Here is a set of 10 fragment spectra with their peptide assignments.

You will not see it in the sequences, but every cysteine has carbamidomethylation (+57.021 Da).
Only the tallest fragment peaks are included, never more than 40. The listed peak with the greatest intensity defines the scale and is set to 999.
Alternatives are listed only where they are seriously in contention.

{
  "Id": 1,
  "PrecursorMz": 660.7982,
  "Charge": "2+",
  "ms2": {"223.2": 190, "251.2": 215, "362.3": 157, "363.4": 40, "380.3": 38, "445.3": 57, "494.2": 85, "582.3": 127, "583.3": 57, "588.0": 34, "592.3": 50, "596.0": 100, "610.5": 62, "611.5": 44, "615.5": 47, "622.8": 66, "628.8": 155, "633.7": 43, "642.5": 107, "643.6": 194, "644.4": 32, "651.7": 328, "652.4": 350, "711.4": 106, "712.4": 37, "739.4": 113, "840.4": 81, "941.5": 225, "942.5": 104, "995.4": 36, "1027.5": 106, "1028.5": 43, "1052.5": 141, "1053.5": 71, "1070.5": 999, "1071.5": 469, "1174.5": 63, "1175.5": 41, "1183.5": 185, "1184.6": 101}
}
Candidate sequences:
- HIETEECQFK	0.99
Matched peaks: 582.3 -> y4, 711.4 -> y5, 840.4 -> y6, 941.5 -> y7, 1070.5 -> y8, 1183.5 -> y9, 251.2 -> b2, 380.3 -> b3, 610.5 -> b5, 739.4 -> b6, 1027.5 -> b8, 1174.5 -> b9, 588.0 -> b9^2, 1052.5 -> y8-H2O, 362.3 -> b3-H2O, 223.2 -> a2, 651.7 -> prec-H2O^2, 363.4 -> b3-H2O+i, 583.3 -> y4+i, 712.4 -> y5+i, 942.5 -> y7+i, 1028.5 -> b8+i, 1071.5 -> y8+i, 1175.5 -> b9+i, 1184.6 -> y9+i

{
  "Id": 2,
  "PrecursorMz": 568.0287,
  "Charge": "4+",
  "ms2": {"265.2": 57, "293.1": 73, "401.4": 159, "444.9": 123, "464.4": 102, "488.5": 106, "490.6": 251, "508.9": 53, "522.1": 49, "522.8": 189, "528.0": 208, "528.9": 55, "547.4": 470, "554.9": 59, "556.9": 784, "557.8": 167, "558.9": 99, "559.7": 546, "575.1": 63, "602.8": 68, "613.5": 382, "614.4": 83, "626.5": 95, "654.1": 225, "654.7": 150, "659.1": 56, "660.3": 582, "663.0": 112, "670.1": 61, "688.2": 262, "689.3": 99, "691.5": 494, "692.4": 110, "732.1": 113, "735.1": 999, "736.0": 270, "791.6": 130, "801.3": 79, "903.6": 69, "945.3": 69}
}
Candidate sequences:
- CGGQGDLLSGVLGTFTHWAHR	0.90
Protein's organism: Magallana gigas
Matched peaks: 556.9 -> y9^2, 613.5 -> y10^2, 663.0 -> y11^2, 691.5 -> y12^2, 735.1 -> y13^2, 490.6 -> y13^3, 791.6 -> y14^2, 575.1 -> b6, 688.2 -> b7, 801.3 -> b8, 401.4 -> b8^2, 444.9 -> b9^2, 945.3 -> b10, 522.8 -> b11^2, 732.1 -> b15^2, 654.1 -> y11-H2O^2, 670.1 -> b7-H2O, 464.4 -> b10-H2O^2, 528.0 -> y14^3 or y8^2, 689.3 -> b7+i

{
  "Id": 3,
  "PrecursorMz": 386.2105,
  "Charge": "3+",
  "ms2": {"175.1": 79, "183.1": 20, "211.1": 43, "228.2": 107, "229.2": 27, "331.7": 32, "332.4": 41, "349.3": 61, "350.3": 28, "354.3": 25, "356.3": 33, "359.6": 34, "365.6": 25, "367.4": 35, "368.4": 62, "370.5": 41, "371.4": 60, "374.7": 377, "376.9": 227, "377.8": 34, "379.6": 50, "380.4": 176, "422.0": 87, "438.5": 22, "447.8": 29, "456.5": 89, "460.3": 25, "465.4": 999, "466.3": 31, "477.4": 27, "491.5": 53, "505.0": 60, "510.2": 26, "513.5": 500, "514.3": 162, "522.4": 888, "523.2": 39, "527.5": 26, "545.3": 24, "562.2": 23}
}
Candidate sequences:
- INSMNHSLIK	0.95
Protein's organism: Magallana gigas
Matched peaks: 460.3 -> y4, 422.0 -> y7^2, 465.4 -> y8^2, 522.4 -> y9^2, 228.2 -> b2, 456.5 -> y8-H2O^2, 380.4 -> prec-H2O^3

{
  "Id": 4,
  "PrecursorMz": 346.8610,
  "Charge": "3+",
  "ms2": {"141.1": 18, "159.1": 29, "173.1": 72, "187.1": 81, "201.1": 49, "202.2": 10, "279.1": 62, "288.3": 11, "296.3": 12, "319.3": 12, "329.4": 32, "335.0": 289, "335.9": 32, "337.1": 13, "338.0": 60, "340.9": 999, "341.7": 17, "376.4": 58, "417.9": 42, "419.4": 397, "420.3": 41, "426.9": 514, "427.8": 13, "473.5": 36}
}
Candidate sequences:
- GETALHLAAR	0.90
Protein's organism: Magallana gigas
Matched peaks: 376.4 -> y7^2, 426.9 -> y8^2, 187.1 -> b2

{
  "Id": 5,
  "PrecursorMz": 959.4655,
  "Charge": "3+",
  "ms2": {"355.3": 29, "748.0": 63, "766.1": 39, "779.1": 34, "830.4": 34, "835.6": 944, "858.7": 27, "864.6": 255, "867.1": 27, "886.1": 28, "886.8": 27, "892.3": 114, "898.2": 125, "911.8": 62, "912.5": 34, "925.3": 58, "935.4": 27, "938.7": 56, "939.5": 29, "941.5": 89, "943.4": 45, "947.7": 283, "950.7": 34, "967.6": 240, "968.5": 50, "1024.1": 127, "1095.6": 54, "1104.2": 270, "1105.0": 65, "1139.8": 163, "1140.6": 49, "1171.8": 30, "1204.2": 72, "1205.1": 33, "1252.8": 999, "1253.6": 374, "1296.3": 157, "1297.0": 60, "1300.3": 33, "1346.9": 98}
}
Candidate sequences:
- ALTSPEACIPNLDETNADRYQTQLR	0.90
Matched peaks: 967.6 -> y16^2, 1024.1 -> y17^2, 1104.2 -> y18^2, 1139.8 -> y19^2, 1204.2 -> y20^2, 1252.8 -> y21^2, 835.6 -> y21^3, 1296.3 -> y22^2, 1346.9 -> y23^2, 898.2 -> y23^3, 830.4 -> b8, 943.4 -> b9, 892.3 -> y23-H2O^3, 355.3 -> b4-H2O, 947.7 -> y7-NH3 or b18-H2O^2

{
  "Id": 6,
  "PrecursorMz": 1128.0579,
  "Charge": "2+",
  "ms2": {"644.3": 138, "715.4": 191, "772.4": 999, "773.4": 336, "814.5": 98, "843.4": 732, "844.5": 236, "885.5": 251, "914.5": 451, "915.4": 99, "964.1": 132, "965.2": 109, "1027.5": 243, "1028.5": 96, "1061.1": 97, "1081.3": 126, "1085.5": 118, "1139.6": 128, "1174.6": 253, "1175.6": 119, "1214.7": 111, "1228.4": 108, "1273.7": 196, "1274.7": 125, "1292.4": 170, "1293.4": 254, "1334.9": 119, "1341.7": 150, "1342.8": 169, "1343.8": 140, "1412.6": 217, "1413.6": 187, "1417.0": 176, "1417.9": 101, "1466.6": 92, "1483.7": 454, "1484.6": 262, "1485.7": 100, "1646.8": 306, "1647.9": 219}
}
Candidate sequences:
- NAEYMPYIVFLAAPSADVQR	0.90
Matched peaks: 772.4 -> y7, 843.4 -> y8, 914.5 -> y9, 1027.5 -> y10, 1174.6 -> y11, 1273.7 -> y12, 1646.8 -> y15, 1228.4 -> b10, 1341.7 -> b11, 1412.6 -> b12, 1483.7 -> b13, 1466.6 -> b13-NH3, 773.4 -> y7+i, 844.5 -> y8+i, 915.4 -> y9+i, 1028.5 -> y10+i, 1175.6 -> y11+i, 1274.7 -> y12+i, 1413.6 -> b12+i, 1484.6 -> b13+i, 1647.9 -> y15+i

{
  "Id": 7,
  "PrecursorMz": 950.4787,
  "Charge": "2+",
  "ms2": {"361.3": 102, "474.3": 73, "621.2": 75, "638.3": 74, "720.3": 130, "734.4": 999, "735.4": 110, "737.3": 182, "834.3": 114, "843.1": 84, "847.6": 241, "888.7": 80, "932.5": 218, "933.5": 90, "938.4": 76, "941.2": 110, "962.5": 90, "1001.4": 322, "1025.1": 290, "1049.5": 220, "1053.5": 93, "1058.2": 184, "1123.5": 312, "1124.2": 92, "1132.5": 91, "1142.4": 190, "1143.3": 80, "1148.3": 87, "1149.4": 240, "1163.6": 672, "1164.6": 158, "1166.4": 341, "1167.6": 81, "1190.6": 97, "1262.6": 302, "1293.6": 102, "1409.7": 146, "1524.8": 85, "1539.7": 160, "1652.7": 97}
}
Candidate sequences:
- NFNDFVNSDIPYIITK	0.99
Matched peaks: 361.3 -> y3, 474.3 -> y4, 734.4 -> y6, 847.6 -> y7, 962.5 -> y8, 1049.5 -> y9, 1163.6 -> y10, 1262.6 -> y11, 1409.7 -> y12, 1524.8 -> y13, 638.3 -> b5, 737.3 -> b6, 938.4 -> b8, 1053.5 -> b9, 1166.4 -> b10, 1539.7 -> b13, 1652.7 -> b14, 621.2 -> b5-NH3, 720.3 -> b6-NH3, 834.3 -> b7-NH3, 1149.4 -> b10-NH3, 941.2 -> prec-H2O^2, 735.4 -> y6+i, 1164.6 -> y10+i, 1167.6 -> b10+i

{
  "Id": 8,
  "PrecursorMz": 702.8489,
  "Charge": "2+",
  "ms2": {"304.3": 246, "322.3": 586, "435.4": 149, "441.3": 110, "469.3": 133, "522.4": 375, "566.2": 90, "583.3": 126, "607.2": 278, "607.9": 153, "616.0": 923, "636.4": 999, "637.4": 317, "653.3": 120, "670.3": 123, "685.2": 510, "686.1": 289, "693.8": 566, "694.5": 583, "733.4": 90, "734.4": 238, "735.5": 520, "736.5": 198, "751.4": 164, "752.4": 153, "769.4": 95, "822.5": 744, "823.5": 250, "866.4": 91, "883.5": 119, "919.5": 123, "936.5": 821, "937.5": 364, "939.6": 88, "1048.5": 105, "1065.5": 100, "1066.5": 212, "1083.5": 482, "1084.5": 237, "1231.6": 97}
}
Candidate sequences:
- SSFFNSVNSIFR	0.99
Matched peaks: 322.3 -> y2, 435.4 -> y3, 522.4 -> y4, 636.4 -> y5, 735.5 -> y6, 822.5 -> y7, 936.5 -> y8, 616.0 -> y10^2, 469.3 -> b4, 583.3 -> b5, 670.3 -> b6, 769.4 -> b7, 883.5 -> b8, 919.5 -> y8-NH3, 566.2 -> b5-NH3, 653.3 -> b6-NH3, 751.4 -> b7-H2O, 866.4 -> b8-NH3, 1065.5 -> b10-H2O, 1066.5 -> b10-NH3, 441.3 -> a4, 304.3 -> y2-H2O or b3-H2O, 1083.5 -> y9 or b10, 693.8 -> prec-H2O^2, 637.4 -> y5+i, 736.5 -> y6+i, 823.5 -> y7+i, 937.5 -> y8+i

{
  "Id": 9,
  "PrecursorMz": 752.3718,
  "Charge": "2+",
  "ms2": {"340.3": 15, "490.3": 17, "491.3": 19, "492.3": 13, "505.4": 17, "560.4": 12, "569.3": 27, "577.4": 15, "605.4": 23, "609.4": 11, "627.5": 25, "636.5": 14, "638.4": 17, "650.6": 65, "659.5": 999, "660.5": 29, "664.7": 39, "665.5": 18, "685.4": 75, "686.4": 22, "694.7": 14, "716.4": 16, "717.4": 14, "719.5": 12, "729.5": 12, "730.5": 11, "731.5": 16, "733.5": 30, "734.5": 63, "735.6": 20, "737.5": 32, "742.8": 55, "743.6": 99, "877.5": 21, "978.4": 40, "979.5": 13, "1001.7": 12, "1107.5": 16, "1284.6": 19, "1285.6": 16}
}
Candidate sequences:
- SVPLETQPM(ox)TEQK	0.90
Matched peaks: 877.5 -> y7, 978.4 -> y8, 659.5 -> y11^2, 627.5 -> b6, 650.6 -> y11-H2O^2, 737.5 -> b7-H2O, 743.6 -> prec-H2O^2, 979.5 -> y8+i

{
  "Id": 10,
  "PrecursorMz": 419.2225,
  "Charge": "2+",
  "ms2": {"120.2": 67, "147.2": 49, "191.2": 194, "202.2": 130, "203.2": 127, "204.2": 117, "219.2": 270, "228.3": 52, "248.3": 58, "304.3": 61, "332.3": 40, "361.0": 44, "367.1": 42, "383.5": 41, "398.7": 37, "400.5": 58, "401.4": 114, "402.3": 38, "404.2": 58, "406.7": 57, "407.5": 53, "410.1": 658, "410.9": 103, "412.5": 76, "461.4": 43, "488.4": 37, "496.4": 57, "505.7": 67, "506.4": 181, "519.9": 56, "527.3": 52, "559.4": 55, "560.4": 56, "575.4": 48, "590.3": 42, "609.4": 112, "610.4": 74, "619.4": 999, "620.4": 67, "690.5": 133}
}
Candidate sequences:
- FALEETK	0.99
Matched peaks: 147.2 -> y1, 248.3 -> y2, 506.4 -> y4, 619.4 -> y5, 690.5 -> y6, 219.2 -> b2, 332.3 -> b3, 461.4 -> b4, 590.3 -> b5, 202.2 -> b2-NH3, 191.2 -> a2, 304.3 -> a3, 410.1 -> prec-H2O^2, 620.4 -> y5+i

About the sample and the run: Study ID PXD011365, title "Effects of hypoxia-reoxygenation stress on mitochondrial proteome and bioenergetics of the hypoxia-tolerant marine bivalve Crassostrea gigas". The material is from Magallana gigas. Digested with trypsin. Fragment masses are of low resolution, good to about 0.5 m/z.